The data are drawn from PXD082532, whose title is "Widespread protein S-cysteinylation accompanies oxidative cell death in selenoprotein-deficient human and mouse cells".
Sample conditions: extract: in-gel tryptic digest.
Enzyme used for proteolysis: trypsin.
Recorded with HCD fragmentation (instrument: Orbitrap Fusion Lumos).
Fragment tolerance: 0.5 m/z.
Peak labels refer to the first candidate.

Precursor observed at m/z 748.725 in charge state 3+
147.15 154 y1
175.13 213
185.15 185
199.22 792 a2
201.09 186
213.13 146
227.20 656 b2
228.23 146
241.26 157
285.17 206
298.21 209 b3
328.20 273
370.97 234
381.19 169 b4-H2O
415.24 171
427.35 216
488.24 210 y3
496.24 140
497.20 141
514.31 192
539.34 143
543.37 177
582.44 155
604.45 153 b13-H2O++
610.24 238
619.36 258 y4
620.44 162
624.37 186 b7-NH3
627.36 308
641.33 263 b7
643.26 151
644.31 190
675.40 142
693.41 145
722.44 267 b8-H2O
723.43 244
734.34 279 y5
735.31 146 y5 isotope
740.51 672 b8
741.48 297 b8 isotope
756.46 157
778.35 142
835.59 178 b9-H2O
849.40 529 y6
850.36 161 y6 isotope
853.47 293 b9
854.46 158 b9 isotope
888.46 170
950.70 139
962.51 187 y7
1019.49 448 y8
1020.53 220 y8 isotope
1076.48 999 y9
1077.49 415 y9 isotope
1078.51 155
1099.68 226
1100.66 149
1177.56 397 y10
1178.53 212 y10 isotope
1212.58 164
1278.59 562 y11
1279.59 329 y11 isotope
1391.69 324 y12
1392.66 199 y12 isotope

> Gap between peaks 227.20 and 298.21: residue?
The interval measures 71.01 and matches alanine (A), residue mass 71.04.

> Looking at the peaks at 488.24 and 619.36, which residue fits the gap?
The gap equals 131.12 and corresponds to methionine (M), which has a residue mass of 131.04.

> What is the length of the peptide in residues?
It contains 21 residues.

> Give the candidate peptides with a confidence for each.
ILATGANVILTTGGIDDMC[Nethylmaleimide]LK
Reliability: 0.99

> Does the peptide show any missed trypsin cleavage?
Count: 0.

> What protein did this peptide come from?
T-complex protein 1 subunit alpha (TCP1, P17987, Homo sapiens), residues 278 to 298; number of other genes with the same peptide: 1.

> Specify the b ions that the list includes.
b2, b3, b7, b8 and b9.